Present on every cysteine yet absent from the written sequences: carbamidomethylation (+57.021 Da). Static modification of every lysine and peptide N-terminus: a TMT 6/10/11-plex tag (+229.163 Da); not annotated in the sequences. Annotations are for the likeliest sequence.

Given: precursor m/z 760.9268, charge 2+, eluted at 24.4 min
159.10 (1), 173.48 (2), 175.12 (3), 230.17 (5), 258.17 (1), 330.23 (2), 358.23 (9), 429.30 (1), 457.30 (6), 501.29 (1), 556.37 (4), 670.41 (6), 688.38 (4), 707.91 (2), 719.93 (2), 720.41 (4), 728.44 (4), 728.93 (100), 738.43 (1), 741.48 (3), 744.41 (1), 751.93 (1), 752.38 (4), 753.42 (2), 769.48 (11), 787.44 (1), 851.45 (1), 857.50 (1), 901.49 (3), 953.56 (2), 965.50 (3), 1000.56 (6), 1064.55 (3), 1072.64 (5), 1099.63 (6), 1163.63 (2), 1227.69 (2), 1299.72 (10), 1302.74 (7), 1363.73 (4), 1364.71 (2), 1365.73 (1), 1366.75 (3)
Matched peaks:
y1	175.12
y6	752.38
y7	851.45
y8	965.50
y9	1064.55
y10	1163.63
b1	358.23
b2	457.30
b3	556.37
b4	670.41
b5	769.48
b7	953.56
y6-64	688.38
y8-64	901.49
y9-64	1000.56
y10-64	1099.63
a1	330.23
a2	429.30
a5	741.48
p-64^2	728.93
p-18^2	751.93
intact tag	230.17
Proposed sequence: QVVNVPSFM(ox)VR - 0.99
Formula: C65[13C]4H114N17[15N]O18S | Monoisotopic mass: 1519.8384 Da | Share of listed intensity explained: 76% | Bonds covered: 7 of 10 | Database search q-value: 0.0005 | Measured neutral mass: 1519.839 Da

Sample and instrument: The sample was taken from Chlamydomonas reinhardtii. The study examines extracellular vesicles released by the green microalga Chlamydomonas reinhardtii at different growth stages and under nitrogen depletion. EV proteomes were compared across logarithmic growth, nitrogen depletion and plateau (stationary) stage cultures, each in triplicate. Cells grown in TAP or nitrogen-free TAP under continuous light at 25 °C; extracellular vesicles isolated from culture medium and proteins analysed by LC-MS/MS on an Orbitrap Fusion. The sample: material: extracellular vesicles from culture medium. Digestion was done with trypsin. Fragmentation by HCD; spectra measured on Orbitrap Fusion.